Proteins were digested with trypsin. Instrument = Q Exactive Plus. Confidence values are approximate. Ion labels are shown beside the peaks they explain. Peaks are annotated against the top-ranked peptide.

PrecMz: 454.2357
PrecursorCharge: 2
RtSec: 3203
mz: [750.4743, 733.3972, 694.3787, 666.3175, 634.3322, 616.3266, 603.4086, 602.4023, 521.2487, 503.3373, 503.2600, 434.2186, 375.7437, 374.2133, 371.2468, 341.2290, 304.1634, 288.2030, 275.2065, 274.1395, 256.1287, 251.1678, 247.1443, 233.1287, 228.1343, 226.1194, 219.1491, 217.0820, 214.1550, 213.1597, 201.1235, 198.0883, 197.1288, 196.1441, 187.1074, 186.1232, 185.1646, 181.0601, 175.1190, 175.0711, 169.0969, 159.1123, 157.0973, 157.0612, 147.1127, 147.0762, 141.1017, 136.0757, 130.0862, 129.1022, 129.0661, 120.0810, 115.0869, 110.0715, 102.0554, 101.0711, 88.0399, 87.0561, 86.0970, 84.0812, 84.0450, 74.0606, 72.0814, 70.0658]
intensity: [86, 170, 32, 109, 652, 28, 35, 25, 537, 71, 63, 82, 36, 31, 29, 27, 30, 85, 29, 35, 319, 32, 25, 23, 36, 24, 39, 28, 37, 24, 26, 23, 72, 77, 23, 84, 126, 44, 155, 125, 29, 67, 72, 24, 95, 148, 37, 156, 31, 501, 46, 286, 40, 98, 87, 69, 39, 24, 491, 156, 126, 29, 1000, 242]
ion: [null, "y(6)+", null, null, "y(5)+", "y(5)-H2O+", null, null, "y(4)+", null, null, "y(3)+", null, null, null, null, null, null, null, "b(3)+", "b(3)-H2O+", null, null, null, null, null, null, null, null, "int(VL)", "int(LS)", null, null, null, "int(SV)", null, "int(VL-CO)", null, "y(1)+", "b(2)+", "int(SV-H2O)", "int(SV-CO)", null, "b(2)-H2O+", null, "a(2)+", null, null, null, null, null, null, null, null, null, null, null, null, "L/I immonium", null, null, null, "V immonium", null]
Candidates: {"SSVLSC(cam)VR": "very strong"}
Elemental formula: C36H66N12O13S; Calculated mass: 906.4593 Da; Precursor error: -2.7 ppm; Share of listed intensity explained: 55%; Bonds covered: 5 of 7; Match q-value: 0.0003; Observed mass: 906.457 Da; Residues the ladder does not order: C6-V7